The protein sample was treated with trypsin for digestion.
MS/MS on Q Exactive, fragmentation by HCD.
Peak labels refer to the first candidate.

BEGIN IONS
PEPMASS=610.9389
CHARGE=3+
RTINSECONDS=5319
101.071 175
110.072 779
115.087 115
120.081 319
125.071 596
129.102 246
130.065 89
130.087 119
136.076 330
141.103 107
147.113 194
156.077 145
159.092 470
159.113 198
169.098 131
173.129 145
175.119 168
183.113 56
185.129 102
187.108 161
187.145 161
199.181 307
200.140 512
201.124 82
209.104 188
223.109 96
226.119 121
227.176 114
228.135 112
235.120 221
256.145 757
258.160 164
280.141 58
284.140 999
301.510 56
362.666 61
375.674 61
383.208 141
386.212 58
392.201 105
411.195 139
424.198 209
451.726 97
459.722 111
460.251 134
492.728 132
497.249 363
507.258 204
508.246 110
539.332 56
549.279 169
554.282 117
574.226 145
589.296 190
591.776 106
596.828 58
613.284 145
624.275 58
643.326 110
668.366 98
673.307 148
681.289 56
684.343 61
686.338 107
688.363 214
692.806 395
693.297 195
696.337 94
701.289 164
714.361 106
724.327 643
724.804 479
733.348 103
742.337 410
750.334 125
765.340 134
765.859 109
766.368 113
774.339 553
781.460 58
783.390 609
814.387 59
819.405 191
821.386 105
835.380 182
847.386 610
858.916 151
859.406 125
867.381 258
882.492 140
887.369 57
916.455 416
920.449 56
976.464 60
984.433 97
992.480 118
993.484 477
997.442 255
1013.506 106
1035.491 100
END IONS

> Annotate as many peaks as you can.
175.119  y1
613.284  y5
750.334  y6
375.674  y6²⁺
847.386  y7
424.198  y7²⁺
492.728  y8²⁺
681.289  y11²⁺
724.804  y12²⁺
774.339  y13²⁺
867.381  y14²⁺
284.140  b2
383.208  b3
984.433  b8
549.279  y5-CH4SO
686.338  y6-CH4SO
783.390  y7-CH4SO
392.201  y7-CH4SO²⁺
920.449  y8-CH4SO
692.806  y12-CH4SO²⁺
742.337  y13-CH4SO²⁺
765.340  y13-H2O²⁺
835.380  y14-CH4SO²⁺
256.145  a2
110.072  immonium H
120.081  immonium F
136.076  immonium Y
159.092  immonium W

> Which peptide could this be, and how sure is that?
1) PWVSDFDHPHYM[Oxidation]AGR (near certain, 99%)